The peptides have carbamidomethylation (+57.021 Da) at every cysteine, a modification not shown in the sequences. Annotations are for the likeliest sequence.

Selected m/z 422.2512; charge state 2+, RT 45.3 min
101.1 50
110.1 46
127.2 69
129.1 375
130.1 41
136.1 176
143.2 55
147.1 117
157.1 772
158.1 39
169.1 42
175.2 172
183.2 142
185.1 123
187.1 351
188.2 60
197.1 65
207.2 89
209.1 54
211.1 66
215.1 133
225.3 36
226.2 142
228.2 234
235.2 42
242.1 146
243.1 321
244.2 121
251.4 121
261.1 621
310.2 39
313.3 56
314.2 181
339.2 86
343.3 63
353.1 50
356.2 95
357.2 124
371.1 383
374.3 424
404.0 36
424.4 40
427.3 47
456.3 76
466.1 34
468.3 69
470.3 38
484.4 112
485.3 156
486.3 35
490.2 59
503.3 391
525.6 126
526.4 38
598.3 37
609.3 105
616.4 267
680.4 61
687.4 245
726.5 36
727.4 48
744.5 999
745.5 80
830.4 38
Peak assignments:
147.1 → y1 +K
261.1 → y2 +N
374.3 → y3 +I
503.3 → y4 +E
616.4 → y5 +L
687.4 → y6 +A
744.5 → y7 +G
157.1 → b2 +VG
228.2 → b3 +A
470.3 → b5 +LE
243.1 → y2-H2O
356.2 → y3-H2O
357.2 → y3-NH3
485.3 → y4-H2O
598.3 → y5-H2O
726.5 → y7-H2O
727.4 → y7-NH3
680.4 → b7-NH3
129.1 → a2
745.5 → y7 isotope
Putative peptide: VGALEINK
Certainty: firm
Alternatives: none found
Mods: none | Molecular formula: C37H66N10O12 | Bonds covered: 7 of 7 | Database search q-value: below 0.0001 | Neutral mass: 842.488 Da

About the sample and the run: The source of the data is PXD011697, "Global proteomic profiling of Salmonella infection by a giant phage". Origin (species): Salmonella phage SPN3US. Sample conditions: material: cells; medium: M9CA medium with glucose. The digest was prepared with trypsin. Tandem mass spectra were obtained on Orbitrap Fusion Lumos. Fragment m/z values are accurate only to about 0.5.